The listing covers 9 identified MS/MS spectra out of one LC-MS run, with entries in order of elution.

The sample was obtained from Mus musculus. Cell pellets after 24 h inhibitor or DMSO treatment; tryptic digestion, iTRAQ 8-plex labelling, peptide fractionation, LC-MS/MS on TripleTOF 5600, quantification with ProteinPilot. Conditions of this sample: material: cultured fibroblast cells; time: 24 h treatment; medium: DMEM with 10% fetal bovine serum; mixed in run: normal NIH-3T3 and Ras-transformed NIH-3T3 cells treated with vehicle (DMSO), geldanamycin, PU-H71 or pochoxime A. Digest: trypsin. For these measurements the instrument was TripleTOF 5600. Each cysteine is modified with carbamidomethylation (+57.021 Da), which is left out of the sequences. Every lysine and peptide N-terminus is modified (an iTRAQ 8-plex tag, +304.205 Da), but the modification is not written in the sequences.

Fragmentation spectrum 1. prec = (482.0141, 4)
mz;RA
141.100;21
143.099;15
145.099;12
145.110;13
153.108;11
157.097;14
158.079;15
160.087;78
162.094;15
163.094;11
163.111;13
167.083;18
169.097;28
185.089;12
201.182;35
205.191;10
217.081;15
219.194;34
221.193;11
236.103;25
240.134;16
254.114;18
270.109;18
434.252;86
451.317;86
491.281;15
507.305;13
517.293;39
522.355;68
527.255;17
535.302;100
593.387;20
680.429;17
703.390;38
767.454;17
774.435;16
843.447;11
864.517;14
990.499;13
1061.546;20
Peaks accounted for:
451.32: y1 +K
522.36: y2 +A
593.39: y3 +A
680.43: y4 +S
767.45: y5 +S
864.52: y6 +P
434.25: b1 +E
535.30: b2 +T
703.39: b4 +PA
774.44: b5 +A
990.50: b7 +SE
1061.55: b8 +A
517.29: b2-H2O
843.45: b6-H2O
507.31: a2
141.10: int(PA-CO)
169.10: int(PA)
217.08: int(SE)
240.13: int(PAA)
Suggested sequence: ETPAASEAPSSAAK
Confidence in the match: firm
Monoisotopic mass: 1924.0363 Da
Precursor error: -4.7 ppm
Protein's organism: Mus musculus

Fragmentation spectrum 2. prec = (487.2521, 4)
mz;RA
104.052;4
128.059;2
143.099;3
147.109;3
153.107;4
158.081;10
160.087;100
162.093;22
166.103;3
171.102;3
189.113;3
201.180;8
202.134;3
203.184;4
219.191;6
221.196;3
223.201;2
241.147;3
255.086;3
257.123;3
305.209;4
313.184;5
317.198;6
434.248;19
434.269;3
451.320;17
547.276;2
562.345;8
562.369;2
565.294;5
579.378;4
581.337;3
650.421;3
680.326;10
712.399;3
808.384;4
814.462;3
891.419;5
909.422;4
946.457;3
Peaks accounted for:
451.32: y1 +K
579.38: y2 +Q
650.42: y3 +A
434.25: b1 +E
565.29: b2 +M
680.33: b3 +D
808.38: b4 +Q
909.42: b5 +T
562.35: y2-NH3
317.20: y3-NH3(2+)
547.28: b2-H2O
891.42: b5-H2O
257.12: int(AAN)
104.05: M immonium
Suggested sequence: EMDQTMAANAQK
Confidence in the match: firm
Monoisotopic mass: 1944.9859 Da
Precursor error: -3.4 ppm
Protein's organism: Mus musculus

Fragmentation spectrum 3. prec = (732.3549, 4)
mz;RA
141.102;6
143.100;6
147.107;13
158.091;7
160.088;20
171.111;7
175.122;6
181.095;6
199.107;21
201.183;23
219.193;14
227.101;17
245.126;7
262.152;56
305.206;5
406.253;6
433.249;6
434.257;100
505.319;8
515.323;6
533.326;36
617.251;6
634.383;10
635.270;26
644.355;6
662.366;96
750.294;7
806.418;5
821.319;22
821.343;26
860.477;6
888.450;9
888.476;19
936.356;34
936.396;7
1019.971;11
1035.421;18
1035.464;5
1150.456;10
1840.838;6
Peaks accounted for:
175.12: y1 +R
262.15: y2 +S
635.27: y5 +EED
750.29: y6 +D
821.32: y7 +A
936.36: y8 +D
1035.42: y9 +V
1150.46: y10 +D
1840.84: y13 +EEK
1019.97: y15(2+) +PT
434.26: b1 +E
533.33: b2 +V
662.37: b3 +E
888.45: b5 +PE
158.09: y1-NH3
245.13: y2-NH3
617.25: y5-H2O
515.32: b2-H2O
644.36: b3-H2O
634.38: a3
199.11: int(PT)
806.42: int(EEKD)
Suggested sequence: EVEPEPTEEKDVDADEEDSR
Confidence in the match: firm
Monoisotopic mass: 2925.3825 Da
Precursor error: +2.7 ppm
Protein's organism: Mus musculus

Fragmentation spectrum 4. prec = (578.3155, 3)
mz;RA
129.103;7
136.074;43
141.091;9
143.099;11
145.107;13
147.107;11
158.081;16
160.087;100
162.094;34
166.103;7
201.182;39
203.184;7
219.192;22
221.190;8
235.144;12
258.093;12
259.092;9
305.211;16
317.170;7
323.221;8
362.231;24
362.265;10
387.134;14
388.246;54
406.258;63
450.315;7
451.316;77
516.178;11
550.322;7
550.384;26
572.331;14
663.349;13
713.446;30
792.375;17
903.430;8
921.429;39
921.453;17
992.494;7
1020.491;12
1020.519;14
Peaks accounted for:
451.32: y1 +K
550.38: y2 +V
713.45: y3 +Y
406.26: b1 +T
792.38: b4 +PCE
921.43: b5 +E
1020.49: b6 +V
992.49: a6
387.13: int(PCE)
136.07: Y immonium
305.21: tag ion
Suggested sequence: TPCEEVYVK
Confidence in the match: firm
Monoisotopic mass: 1731.9327 Da
Precursor error: -4.6 ppm
Protein's organism: Mus musculus

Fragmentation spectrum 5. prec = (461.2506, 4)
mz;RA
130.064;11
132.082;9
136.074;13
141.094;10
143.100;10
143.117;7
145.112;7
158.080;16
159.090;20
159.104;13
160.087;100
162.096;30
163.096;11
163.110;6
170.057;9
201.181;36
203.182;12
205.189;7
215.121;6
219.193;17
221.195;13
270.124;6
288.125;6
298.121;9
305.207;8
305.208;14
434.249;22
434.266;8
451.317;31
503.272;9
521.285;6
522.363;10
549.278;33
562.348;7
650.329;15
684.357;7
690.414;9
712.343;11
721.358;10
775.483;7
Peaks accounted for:
451.32: y1 +K
434.25: b1 +E
521.29: b2 +S
650.33: b3 +E
721.36: b4 +A
562.35: y2-NH3
690.41: y3-NH3
503.27: b2-H2O
159.09: W immonium
Suggested sequence: ESEAVEWQQK
Confidence in the match: firm
Monoisotopic mass: 1840.9781 Da
Precursor error: -2.6 ppm
Protein's organism: Mus musculus

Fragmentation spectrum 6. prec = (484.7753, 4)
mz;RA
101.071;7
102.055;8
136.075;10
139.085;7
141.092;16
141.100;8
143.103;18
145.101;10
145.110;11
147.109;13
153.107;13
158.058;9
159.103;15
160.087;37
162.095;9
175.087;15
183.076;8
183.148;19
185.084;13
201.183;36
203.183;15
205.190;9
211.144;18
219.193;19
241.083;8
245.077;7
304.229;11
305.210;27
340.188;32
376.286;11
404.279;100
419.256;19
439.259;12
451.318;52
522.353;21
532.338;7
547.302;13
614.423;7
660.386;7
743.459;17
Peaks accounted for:
451.32: y1 +K
522.35: y2 +A
404.28: b1 +V
614.42: b3 +PL
743.46: b4 +E
376.29: a1
340.19: int(PLE)
101.07: Q immonium
102.06: E immonium
305.21: tag ion
Suggested sequence: VPLEVQEADEAK
Confidence in the match: good
Monoisotopic mass: 1935.0774 Da
Precursor error: -2.8 ppm
Protein's organism: Mus musculus

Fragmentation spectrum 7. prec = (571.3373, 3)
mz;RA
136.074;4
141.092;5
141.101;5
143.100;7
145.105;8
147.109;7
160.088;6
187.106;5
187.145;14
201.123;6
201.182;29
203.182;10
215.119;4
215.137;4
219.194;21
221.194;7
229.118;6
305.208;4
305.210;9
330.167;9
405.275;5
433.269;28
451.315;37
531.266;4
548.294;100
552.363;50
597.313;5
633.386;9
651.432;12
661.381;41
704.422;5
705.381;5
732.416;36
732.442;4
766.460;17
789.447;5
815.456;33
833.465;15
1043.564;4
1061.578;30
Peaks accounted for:
451.32: y1 +K
552.36: y2 +T
651.43: y3 +V
766.46: y4 +D
433.27: b1 +Q
548.29: b2 +D
661.38: b3 +L
732.42: b4 +A
833.47: b5 +T
1061.58: b7 +LD
531.27: b2-NH3
815.46: b5-H2O
1043.56: b7-H2O
405.28: a1
633.39: a3
704.42: a4
187.15: int(TL-CO)
201.12: int(VT)
215.14: int(TL)
229.12: int(DL)
330.17: int(TLD)
305.21: tag ion
Suggested sequence: QDLATLDVTK
Confidence in the match: firm
Monoisotopic mass: 1710.9977 Da
Precursor error: -4.5 ppm

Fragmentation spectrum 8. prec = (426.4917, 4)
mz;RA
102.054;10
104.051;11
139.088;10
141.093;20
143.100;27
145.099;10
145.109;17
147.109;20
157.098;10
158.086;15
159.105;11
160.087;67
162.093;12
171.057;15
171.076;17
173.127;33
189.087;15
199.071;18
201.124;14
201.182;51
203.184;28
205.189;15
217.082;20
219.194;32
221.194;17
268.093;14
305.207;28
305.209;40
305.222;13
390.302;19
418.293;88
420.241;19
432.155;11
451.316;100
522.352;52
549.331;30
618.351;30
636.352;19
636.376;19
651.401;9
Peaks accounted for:
451.32: y1 +K
522.35: y2 +A
651.40: y3 +E
420.24: y5(2+) +TS
418.29: b1 +I
549.33: b2 +M
636.38: b3 +S
618.35: b3-H2O
390.30: a1
102.05: E immonium
104.05: M immonium
305.21: tag ion
Suggested sequence: IMSIDTSEAK
Confidence in the match: firm
Monoisotopic mass: 1701.9432 Da
Precursor error: -3.3 ppm
Protein's organism: Mus musculus

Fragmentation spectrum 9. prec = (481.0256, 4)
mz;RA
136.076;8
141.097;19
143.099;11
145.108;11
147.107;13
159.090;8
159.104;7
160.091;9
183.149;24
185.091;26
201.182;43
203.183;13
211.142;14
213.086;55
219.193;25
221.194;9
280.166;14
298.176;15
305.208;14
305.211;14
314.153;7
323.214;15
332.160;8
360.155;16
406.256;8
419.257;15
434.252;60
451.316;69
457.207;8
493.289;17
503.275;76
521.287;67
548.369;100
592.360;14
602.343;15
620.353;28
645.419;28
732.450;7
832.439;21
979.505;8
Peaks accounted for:
451.32: y1 +K
548.37: y2 +P
645.42: y3 +P
323.21: y3(2+)
732.45: y4 +S
434.25: b1 +E
521.29: b2 +S
620.35: b3 +V
832.44: b5 +PD
979.51: b6 +F
503.28: b2-H2O
602.34: b3-H2O
406.26: a1
493.29: a2
592.36: a3
183.15: int(PL-CO)
185.09: int(SP)
211.14: int(PL)
213.09: int(PD)
280.17: int(PLS-H2O)
298.18: int(PLS)
360.16: int(PDF)
457.21: int(PDFP)
305.21: tag ion
Suggested sequence: ESVPDFPLSPPK
Confidence in the match: firm
Monoisotopic mass: 1920.0818 Da
Precursor error: -4.4 ppm
Protein's organism: Mus musculus